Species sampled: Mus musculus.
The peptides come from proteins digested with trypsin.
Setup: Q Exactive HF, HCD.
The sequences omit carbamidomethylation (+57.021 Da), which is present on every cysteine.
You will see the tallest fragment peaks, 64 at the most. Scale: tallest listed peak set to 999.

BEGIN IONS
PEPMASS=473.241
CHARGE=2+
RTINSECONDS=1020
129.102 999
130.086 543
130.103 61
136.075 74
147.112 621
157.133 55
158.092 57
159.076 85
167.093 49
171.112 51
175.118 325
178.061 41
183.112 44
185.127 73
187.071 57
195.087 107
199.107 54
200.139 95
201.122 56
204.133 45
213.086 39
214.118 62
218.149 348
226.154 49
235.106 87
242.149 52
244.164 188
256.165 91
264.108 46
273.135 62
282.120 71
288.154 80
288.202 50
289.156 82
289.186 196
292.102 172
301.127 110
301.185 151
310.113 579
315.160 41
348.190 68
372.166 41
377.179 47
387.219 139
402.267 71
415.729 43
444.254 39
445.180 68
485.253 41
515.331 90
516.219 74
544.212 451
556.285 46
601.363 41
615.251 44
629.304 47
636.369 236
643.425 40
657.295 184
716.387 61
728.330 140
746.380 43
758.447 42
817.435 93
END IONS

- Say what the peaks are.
    147.112 y1
  218.149 y2
  289.186 y3
  402.267 y4
  636.369 y6
  387.219 y7^2
  415.729 y8^2
  310.113 b3
  544.212 b5
  657.295 b6
  728.330 b7
  129.102 y1-H2O
  130.086 y1-NH3
  200.139 y2-H2O
  201.122 y2-NH3
  292.102 b3-H2O
  282.120 a3
  516.219 a5
  629.304 a6
  157.133 int(AI-CO)
  167.093 int(GH-CO)
  185.127 int(AI)
  195.087 int(GH)
  235.106 int(YA)
  256.165 int(AIA)
  273.135 int(HY-CO)
  301.127 int(HY)
  348.190 int(YAI)
  372.166 int(HYA)
  136.075 imm(Y)
  130.103 y1-H2O iso1

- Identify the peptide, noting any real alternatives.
  1. DGHYAIAAK | 0.99